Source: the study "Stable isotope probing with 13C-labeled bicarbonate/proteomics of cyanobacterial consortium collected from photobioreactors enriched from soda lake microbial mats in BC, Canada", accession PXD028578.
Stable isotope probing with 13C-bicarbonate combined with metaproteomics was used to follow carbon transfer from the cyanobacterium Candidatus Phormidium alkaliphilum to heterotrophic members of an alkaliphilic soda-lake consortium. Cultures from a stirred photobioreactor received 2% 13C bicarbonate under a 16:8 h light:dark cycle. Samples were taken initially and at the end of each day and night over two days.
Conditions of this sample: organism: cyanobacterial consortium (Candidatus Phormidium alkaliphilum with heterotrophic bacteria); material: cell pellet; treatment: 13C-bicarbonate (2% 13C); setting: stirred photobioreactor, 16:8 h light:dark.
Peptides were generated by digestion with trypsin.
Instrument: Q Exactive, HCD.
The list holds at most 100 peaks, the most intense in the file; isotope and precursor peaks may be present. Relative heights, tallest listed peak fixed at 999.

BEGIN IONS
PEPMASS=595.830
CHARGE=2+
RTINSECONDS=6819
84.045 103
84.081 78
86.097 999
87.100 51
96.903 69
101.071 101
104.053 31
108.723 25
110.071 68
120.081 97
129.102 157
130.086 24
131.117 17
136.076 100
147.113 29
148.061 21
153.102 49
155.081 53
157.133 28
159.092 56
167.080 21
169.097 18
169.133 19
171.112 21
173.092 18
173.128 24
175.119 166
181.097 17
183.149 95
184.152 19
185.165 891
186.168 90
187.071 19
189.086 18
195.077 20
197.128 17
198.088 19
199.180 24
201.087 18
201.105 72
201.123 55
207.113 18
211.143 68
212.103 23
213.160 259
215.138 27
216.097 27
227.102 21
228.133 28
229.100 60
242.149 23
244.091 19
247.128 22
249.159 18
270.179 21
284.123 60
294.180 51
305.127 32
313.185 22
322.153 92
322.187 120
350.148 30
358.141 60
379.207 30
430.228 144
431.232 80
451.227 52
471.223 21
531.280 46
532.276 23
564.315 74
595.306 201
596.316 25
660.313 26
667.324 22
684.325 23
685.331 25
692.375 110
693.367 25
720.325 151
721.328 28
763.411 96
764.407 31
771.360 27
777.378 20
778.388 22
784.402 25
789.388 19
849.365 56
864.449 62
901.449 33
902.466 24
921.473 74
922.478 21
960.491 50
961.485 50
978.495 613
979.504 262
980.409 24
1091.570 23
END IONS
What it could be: {"VLGGTAQLEFR": "near certain"}
Modifications: none | Calculated mass: 1189.6455 Da | Explained intensity: 60% | Backbone bonds with an ion: 10 of 10 | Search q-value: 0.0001 | Measured neutral mass: 1189.645 Da
Labelled peaks: L/I immonium (86.097), a2 (185.165), y9 (978.495), y9 iso1 (979.504), b2 (213.160), y1 (175.119), y2 (322.187), y5 (692.375), E-H2O immonium (84.045), Q immonium (101.071), F immonium (120.081), y6 (763.411), a2 iso1 (186.168), y8 (921.473), y4 (564.315), y7 (864.449), int TA-H2O (155.081), y3 (451.227), L/I immonium iso1 (87.100), y9-H2O (960.491), int LGG (228.133), int GGT (216.097), int QL (242.149), y10 (1091.570), int AQL (313.185), b3 (270.179), int LG (171.112), y8 iso1 (922.478), int GGT-H2O (198.088), int TA (173.092)